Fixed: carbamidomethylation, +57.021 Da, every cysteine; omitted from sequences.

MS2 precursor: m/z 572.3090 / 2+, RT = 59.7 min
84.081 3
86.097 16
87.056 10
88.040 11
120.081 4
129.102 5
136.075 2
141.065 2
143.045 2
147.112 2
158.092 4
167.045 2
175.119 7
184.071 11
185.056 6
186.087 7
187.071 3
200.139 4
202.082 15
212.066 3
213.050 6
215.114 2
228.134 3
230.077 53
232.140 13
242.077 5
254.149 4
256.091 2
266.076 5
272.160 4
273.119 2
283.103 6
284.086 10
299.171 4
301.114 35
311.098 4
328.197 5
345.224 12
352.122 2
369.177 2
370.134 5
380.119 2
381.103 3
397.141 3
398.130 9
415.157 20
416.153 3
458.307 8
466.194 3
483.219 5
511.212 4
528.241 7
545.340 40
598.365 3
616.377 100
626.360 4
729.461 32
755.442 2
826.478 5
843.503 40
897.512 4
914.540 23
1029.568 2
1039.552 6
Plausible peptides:
#1 NDANIASIIGR (prob. 0.99)
Calculated mass: 1142.6044 Da
Share of listed intensity explained: 85%
From protein: 2,3-bisphosphoglycerate-independent phosphoglycerate mutase (gpmI, D8DUB1)
Position in protein: 173-183
Protein's organism: Segatella baroniae
Measured neutral mass: 1142.603 Da
Stretches of unproven order: none
Matched peaks:
86.10  immonium L/I
87.06  a1
88.04  immonium D
158.09  y1-NH3
175.12  y1
186.09  AN internal
187.07  DA internal
200.14  NI-CO internal
202.08  a2
212.07  b2-H2O
213.05  b2-NH3
215.11  y2-NH3
228.13  NI internal
230.08  b2
232.14  y2
254.15  IAS-H2O internal
272.16  IAS internal
273.12  a3
283.10  b3-H2O
284.09  b3-NH3
299.17  ANI internal
301.11  b3
328.20  y3-NH3
345.22  y3
397.14  b4-H2O
398.13  b4-NH3
415.16  b4
458.31  y4
511.21  b5-NH3
528.24  b5
545.34  y5
598.37  y6-H2O
616.38  y6
729.46  y7
826.48  y8-NH3
843.50  y8
897.51  y9-NH3
914.54  y9
1029.57  y10

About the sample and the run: Taxonomy: Segatella baroniae B14. Sample conditions: strain: B14; material: cells; medium: M2-B. Digest: trypsin. Tandem mass spectra were obtained on Q Exactive HF by means of HCD fragmentation.